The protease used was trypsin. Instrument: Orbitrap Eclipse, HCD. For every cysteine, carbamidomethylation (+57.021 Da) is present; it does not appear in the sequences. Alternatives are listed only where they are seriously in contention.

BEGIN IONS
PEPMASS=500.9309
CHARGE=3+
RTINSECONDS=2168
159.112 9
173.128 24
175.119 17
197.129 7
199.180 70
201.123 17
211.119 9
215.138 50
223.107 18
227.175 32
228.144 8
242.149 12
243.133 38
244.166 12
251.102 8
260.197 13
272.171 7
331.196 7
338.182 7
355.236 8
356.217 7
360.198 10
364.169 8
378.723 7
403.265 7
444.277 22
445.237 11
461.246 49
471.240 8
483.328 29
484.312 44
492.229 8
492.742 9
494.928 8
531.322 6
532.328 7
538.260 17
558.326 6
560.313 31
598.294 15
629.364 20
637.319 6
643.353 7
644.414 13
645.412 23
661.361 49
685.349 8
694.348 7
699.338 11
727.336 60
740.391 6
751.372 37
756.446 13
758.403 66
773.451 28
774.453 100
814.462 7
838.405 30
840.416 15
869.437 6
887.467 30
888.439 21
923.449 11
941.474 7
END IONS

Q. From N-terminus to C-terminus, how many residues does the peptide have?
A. The peptide is 14 residues long.

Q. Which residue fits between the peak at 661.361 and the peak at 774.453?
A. The two peaks differ by 113.092; this matches leucine or isoleucine (L/I), residue mass 113.084.

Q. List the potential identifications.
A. ARPGSEELTVTNAR
Confidence in the match: secure
Also possible: n/a

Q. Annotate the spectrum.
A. y1 = 175.119 | b2-NH3 = 211.119 | b2 = 228.144 | y3 = 360.198 | b7²⁺ = 364.169 | y7-H2O²⁺ = 378.723 | y4 = 461.246 | b9²⁺ = 471.240 | parent-H2O³⁺ = 494.928 | y5 = 560.313 | b6 = 598.294 | y12²⁺ = 637.319 | y6-H2O = 643.353 | y6 = 661.361 | a7 = 699.338 | b7 = 727.336 | y7-H2O = 756.446 | y7 = 774.453 | b8 = 840.416 | b9-H2O = 923.449 | b9 = 941.474
Probable second peptide in the scan: IEEALNSPK/2 at m/z 500.77, with b2 = 243.133 | y2 = 244.166 | y3 = 331.196 | y4 = 445.237 | y5 = 558.326 | y6 = 629.364 | y7 = 758.403